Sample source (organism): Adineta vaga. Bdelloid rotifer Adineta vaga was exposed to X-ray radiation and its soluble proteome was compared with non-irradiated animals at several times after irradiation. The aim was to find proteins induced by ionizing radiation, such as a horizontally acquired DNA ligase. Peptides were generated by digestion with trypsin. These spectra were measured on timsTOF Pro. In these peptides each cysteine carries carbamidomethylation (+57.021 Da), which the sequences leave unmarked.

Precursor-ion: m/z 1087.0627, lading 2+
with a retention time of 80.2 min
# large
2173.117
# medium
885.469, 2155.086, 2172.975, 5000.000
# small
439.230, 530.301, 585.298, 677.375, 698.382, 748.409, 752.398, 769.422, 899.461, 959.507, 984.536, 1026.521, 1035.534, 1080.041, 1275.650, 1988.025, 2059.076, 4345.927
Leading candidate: NAASLQIAEQYVHAFGNLAR
Assignment confidence: near certain, 99%
Molecular formula: C96H149N29O29; Precursor mass error: +1.5 ppm; Bonds covered: 12 of 19; Neutral mass: 2172.111 Da; Order not fixed by the main ion series: A3-Q6, G16-R20
Peak annotations: 2173.12 [precursor]; 885.47 [y8]; 1988.03 [y18]; 585.30 [b6]; 748.41 [y7]; 677.38 [y6]; 698.38 [b7]; 984.54 [y9]; 530.30 [y5]; 439.23 [b5-H2O]; 1026.52 [b10]; 2059.08 [y19]; 1275.65 [y11]; 752.40 [b8-NH3]; 769.42 [b8]